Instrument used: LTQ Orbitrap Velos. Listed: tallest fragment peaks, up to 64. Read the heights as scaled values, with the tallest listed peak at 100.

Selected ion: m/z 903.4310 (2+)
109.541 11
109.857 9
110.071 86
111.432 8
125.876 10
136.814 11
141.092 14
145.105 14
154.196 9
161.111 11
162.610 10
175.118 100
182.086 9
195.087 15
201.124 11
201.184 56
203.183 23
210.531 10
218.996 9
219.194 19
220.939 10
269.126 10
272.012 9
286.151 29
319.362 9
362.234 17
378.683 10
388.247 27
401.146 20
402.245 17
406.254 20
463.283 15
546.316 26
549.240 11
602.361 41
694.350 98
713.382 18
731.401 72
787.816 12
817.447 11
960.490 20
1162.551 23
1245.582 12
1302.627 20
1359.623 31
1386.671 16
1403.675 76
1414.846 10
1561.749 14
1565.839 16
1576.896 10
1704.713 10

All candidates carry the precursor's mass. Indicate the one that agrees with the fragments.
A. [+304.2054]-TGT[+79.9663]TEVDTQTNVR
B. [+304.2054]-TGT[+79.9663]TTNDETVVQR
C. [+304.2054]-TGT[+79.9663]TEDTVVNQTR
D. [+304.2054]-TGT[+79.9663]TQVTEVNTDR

B, peptide [+304.2054]-TGT[+79.9663]TTNDETVVQR. The number of matched b and y ions is 4 for A, 8 for B, 5 for C and 4 for D.

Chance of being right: 0.95
Ion assignments: 175.118 (y1); 731.401 (y6); 602.361 (y5); 286.151 (y2-17); 546.316 (b3-98); 1162.551 (y10); 406.254 (b1); 960.490 (y8); 1302.627 (y12-98); 713.382 (y6-18); 402.245 (y3); 463.283 (b2); 1245.582 (y11-98)